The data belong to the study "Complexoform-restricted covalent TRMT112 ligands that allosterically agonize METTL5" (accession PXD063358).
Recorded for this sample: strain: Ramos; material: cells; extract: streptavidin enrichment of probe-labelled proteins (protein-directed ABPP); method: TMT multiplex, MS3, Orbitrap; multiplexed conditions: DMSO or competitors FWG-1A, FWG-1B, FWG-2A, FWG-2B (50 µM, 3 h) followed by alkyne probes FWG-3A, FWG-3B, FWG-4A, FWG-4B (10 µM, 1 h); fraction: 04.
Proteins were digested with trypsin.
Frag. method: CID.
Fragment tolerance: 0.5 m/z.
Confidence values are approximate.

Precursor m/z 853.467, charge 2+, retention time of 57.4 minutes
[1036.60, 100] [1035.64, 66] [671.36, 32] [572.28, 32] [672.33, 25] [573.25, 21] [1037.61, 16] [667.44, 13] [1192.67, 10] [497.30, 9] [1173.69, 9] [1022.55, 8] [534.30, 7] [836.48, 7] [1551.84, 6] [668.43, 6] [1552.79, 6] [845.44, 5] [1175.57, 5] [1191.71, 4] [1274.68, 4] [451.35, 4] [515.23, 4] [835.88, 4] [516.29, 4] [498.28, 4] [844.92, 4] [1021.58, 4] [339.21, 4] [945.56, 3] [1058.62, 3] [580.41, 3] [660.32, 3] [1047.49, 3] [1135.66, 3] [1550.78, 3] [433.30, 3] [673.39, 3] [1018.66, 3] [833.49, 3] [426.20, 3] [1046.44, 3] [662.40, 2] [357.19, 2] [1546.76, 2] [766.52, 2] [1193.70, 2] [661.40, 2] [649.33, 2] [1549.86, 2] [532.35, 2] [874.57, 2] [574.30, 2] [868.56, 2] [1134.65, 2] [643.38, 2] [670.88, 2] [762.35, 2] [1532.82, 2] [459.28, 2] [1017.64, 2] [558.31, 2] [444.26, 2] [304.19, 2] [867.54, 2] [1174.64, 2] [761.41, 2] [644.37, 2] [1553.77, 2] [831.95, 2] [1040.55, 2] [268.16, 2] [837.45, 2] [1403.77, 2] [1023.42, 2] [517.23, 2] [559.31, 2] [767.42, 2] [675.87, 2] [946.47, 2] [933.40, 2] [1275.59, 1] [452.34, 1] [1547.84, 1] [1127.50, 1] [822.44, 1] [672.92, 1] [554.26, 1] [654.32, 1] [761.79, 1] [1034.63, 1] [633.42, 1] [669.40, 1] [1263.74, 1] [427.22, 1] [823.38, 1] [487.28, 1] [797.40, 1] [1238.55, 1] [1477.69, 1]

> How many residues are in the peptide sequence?
15 residues long.

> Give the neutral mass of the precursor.
A neutral mass of 1704.919 Da follows from (m/z − 1.00728) × 2.

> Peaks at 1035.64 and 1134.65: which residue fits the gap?
The peaks are 99.01 apart, matching valine (V) with residue mass 99.07.

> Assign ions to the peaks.
339.21 is b4-18; 357.19 is b4; 426.20 is b5-18; 433.30 is y1-18; 451.35 is y1; 452.34 is y1 iso1; 497.30 is b6-18; 515.23 is b6; 572.28 is b7; 580.41 is y2; 643.38 is a8; 649.33 is y3-18; 667.44 is y3; 668.43 is y3 iso1; 671.36 is b8; 766.52 is y4; 867.54 is y5; 1018.66 is y7-17; 1021.58 is b12-18; 1022.55 is b12-17; 1023.42 is b12-17 iso1; 1035.64 is y7; 1134.65 is y8; 1173.69 is y9-18; 1191.71 is y9

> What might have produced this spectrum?
[Acetyl]-AATASAGVPATVSEK[TMTpro]
Certainty: 99%
Other contenders: none in contention

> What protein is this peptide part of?
Ran-binding protein 6 (RANBP6, O60518), residues 2 to 16.

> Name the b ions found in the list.
b4, b6, b7 and b8.

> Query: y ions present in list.
y1, y2, y3, y4, y5, y7, y8 and y9.